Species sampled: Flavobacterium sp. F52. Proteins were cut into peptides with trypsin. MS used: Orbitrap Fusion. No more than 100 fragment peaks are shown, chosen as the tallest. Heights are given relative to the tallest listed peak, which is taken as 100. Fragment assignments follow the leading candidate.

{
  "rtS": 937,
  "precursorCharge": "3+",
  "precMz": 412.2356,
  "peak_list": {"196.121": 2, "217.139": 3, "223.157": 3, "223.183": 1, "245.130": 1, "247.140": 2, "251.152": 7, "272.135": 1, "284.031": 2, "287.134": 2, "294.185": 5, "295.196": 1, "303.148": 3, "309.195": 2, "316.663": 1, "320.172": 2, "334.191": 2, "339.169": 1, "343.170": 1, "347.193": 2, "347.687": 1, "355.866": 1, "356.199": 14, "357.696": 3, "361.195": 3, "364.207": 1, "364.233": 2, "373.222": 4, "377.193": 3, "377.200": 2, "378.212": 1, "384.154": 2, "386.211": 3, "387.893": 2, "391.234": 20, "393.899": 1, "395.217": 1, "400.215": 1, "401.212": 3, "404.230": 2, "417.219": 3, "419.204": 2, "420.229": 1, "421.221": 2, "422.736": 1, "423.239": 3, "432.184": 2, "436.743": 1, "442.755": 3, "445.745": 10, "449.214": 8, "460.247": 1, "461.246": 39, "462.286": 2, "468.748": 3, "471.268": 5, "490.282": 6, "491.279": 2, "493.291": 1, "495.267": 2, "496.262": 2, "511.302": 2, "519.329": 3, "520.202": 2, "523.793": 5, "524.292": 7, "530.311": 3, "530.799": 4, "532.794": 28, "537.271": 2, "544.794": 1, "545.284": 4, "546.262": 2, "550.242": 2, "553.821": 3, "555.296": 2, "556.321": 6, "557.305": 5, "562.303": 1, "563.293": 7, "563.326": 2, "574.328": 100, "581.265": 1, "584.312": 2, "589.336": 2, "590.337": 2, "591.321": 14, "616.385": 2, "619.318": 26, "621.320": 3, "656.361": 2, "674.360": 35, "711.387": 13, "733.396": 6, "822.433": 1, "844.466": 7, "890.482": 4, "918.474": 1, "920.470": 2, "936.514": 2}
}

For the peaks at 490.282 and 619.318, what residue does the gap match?
Gap 129.036: glutamate (E), residue mass 129.043.

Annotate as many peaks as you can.
294.185 -> y2; 391.234 -> y3; 196.121 -> y3++; 519.329 -> y4; 616.385 -> y5; 373.222 -> y6++; 532.794 -> y8++; 589.336 -> y9++; 490.282 -> b4; 619.318 -> b5; 844.466 -> b7; 422.736 -> b7++; 471.268 -> b8++; 544.794 -> b9++; 364.207 -> y6-H2O++; 442.755 -> y7-NH3++; 523.793 -> y8-H2O++; 524.292 -> y8-NH3++; 462.286 -> a4; 591.321 -> a5; 449.214 -> internal YRE; 511.302 -> internal REPK

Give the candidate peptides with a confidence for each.
GIYREPKPFK (confidence 99%)

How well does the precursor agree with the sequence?
theoretical_mz=412.2363; error=-1.6 ppm.